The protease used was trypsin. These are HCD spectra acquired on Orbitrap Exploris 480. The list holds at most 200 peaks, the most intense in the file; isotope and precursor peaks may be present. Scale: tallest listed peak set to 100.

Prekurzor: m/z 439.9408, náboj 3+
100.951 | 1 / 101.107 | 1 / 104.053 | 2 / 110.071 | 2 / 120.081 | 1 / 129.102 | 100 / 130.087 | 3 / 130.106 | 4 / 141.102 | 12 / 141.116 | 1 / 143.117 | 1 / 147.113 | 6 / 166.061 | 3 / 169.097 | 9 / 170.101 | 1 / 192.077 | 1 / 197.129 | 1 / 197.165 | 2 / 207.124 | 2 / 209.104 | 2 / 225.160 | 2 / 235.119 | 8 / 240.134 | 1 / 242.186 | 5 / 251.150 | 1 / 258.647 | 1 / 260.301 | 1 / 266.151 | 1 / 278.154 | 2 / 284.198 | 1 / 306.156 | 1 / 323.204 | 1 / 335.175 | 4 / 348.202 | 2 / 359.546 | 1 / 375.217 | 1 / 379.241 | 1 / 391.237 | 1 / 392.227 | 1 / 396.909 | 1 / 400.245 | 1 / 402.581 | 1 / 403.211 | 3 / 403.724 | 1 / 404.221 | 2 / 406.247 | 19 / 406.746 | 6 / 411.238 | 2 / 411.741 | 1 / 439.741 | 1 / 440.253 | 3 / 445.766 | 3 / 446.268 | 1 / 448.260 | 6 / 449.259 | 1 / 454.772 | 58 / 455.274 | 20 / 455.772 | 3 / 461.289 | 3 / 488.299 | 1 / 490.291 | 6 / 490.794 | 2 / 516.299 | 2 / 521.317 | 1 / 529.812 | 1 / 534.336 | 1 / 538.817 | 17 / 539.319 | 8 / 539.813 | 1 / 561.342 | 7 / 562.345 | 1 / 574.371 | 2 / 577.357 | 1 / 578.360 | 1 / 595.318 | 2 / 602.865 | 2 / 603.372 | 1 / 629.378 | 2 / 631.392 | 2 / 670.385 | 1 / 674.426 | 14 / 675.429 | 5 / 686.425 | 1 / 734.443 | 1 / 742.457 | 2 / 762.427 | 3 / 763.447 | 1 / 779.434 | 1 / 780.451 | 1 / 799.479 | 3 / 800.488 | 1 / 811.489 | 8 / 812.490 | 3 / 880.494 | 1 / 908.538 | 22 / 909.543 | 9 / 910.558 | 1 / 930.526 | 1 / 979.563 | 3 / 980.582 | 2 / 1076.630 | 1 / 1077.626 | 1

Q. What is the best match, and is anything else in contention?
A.
1) LKPAPHLLLGMK	0.99

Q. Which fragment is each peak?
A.
101.11 Imm-K
104.05 Imm-M
110.07 Imm-H
129.10 y1-H2O
130.09 y1-NH3
130.11 y1-H2O iso1
141.10 int. PA-CO
147.11 y1
169.10 int. PA
170.10 int. PA iso1
197.13 b4-NH3^2
207.12 int. PH-CO
225.16 b2-NH3
235.12 int. PH
242.19 b2
251.15 int. HL
266.15 int. PAP
278.15 y2
284.20 int. LLG
306.16 int. APH
335.18 y3
348.20 int. PHL
359.55 y10^3
379.24 b7^2
403.21 int. PAPH
406.25 y7^2
406.75 y7^2 iso1
448.26 y4
449.26 y4 iso1
454.77 y8^2
455.27 y8^2 iso1
455.77 y8^2 iso2
461.29 int. PHLL
490.29 y9^2
490.79 y9^2 iso1
538.82 y10^2
539.32 y10^2 iso1
561.34 y5
562.35 y5 iso1
574.37 int. PHLLL
602.87 y11^2
603.37 y11^2 iso1
629.38 int. PAPHLL
631.39 int. PHLLLG
674.43 y6
675.43 y6 iso1
811.49 y7
812.49 y7 iso1
908.54 y8
909.54 y8 iso1
1076.63 y10
1077.63 y10 iso1